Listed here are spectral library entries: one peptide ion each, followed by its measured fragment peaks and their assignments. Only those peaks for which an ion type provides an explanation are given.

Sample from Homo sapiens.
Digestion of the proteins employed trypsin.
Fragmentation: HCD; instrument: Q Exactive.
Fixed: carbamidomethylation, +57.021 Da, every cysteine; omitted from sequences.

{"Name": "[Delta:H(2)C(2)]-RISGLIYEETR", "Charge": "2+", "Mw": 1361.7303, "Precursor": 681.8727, "masses": [276.166, 175.119, 136.075, 1067.530, 1087.574, 183.125, 673.363, 958.535, 1180.624, 102.055, 666.424, 810.397, 697.312, 405.212, 158.092, 980.495, 112.087, 829.491, 155.127, 672.866, 259.140, 534.254], "heights": [999, 681, 414, 395, 379, 251, 248, 243, 238, 221, 195, 193, 177, 176, 170, 136, 135, 130, 130, 71, 69, 65], "ion": ["y2", "y1", "imm. Y", "y9", "b9", "b1", "p-NH3^2", "b8", "y10", "imm. E", "b6", "y6", "y5", "y3", "y1-NH3", "y8", "imm. R-NH3", "b7", "a1", "p-H2O^2", "y2-NH3", "y4"]}
Conf.: 90%

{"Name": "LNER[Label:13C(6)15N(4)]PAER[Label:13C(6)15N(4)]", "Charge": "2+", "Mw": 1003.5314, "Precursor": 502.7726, "masses": [185.127, 482.260, 820.416, 324.688, 493.764, 792.423, 228.134, 523.284, 446.231, 389.208, 211.108, 244.094, 437.719, 167.117, 102.055, 169.097, 298.140, 691.372, 380.200, 385.209, 141.102, 241.634], "heights": [999, 842, 393, 382, 312, 255, 207, 191, 138, 102, 100, 74, 72, 59, 59, 56, 54, 53, 33, 32, 30, 26], "ion": ["y1", "y4", "b7", "y5^2", "p-H2O^2", "a7", "b2", "b4", "y7^2", "y6^2", "b2-NH3", "NE internal", "y7-NH3^2", "y1-H2O", "imm. E", "PA internal", "PAE internal", "b6", "y6-H2O^2", "y3", "PA-CO internal", "y4^2"]}
Conf.: 99%